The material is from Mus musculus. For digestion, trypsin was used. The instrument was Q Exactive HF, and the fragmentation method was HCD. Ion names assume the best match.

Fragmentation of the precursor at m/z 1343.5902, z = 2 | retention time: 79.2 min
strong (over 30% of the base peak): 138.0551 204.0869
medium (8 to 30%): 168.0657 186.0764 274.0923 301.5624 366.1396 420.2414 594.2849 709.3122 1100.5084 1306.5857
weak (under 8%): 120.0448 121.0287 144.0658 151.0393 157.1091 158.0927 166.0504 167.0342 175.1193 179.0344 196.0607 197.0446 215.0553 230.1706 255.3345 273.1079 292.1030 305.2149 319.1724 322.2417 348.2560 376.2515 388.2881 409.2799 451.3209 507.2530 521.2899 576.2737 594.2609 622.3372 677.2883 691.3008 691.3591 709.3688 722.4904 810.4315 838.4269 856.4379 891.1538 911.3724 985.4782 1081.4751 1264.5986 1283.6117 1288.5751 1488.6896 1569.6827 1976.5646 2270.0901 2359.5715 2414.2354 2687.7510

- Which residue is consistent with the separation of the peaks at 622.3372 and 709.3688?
  The distance between the peaks is 87.0316, which fits the residue mass of serine (S), 87.0320.

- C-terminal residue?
  Arginine (R).

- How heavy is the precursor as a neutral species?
  Applying (m/z − 1.00728) × 2 yields 2685.166 Da.

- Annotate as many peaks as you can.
  * 175.1193 = y1 +R
* 319.1724 = y3 +GS
* 507.2530 = y5 +ST
* 594.2849 = y6 +S
* 709.3122 = y7 +D
* 911.3724 = y9 +SD
* 1081.4751 = y11 +GI
* 1306.5857 = y13 +PQ
* 420.2414 = b1 +[+304.2071]-D
* 521.2899 = b2 +T
* 622.3372 = b3 +T
* 709.3688 = b4 +S
* 856.4379 = b5 +F
* 985.4782 = b6 +E
* 1100.5084 = b7 +D
* 157.1091 = y1-18
* 158.0927 = y1-17
* 576.2737 = y6-18
* 691.3008 = y7-18
* 1288.5751 = y13-18
* 1488.6896 = y15-98
* 691.3591 = b4-18
* 838.4269 = b5-18
* 305.2149 = tag ion

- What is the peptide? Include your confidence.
  [+304.2071]-DTTSFEDIS[+79.9663]PQGISDDSSTGSR [0.99]